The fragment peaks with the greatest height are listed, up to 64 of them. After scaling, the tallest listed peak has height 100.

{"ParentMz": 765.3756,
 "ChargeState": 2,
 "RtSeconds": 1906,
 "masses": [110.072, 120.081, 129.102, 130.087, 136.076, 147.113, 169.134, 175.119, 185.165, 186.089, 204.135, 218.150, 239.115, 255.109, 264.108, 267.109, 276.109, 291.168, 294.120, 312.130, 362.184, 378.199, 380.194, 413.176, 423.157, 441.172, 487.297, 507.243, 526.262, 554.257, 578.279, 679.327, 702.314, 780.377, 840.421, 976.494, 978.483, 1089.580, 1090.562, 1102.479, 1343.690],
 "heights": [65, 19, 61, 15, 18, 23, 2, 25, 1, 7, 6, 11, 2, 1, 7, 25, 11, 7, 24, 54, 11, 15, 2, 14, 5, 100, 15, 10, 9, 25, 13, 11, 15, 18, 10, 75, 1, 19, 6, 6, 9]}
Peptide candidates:
1. SSHELPVTTAESSGK (very strong)
Formula: C63H104N18O26
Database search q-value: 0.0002
Protein match: Probable polyamine transporter At3g13620 (At3g13620, Q9LHN7)
Fragment matches: 110.072 (H immonium); 129.102 (y1-18); 130.087 (y1-17); 147.113 (y1); 204.135 (y2); 239.115 (int(HE-28)); 267.109 (int(HE)); 291.168 (y3); 294.120 (b3-18); 312.130 (b3); 362.184 (int(HEL-18)); 378.199 (y4); 380.194 (int(HEL)); 413.176 (a4); 423.157 (b4-18); 441.172 (b4); 507.243 (y5); 526.262 (a5); 554.257 (b5); 578.279 (y6); 679.327 (y7); 780.377 (y8); 976.494 (y10); 1089.580 (y11)

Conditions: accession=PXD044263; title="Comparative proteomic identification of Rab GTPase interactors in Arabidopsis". The sample was obtained from Arabidopsis thaliana. Sample details: strain: Col-0; material: roots; treatment: naphthyl acetic acid; dose: 5 µM; time: 3 days after treatment (17 days growth); medium: 0.3x Murashige and Skoog, 1% sucrose, liquid; extract: anti-GFP co-immunoprecipitation of crosslinked microsomes. Digest: trypsin. Note that the instrument was Q Exactive.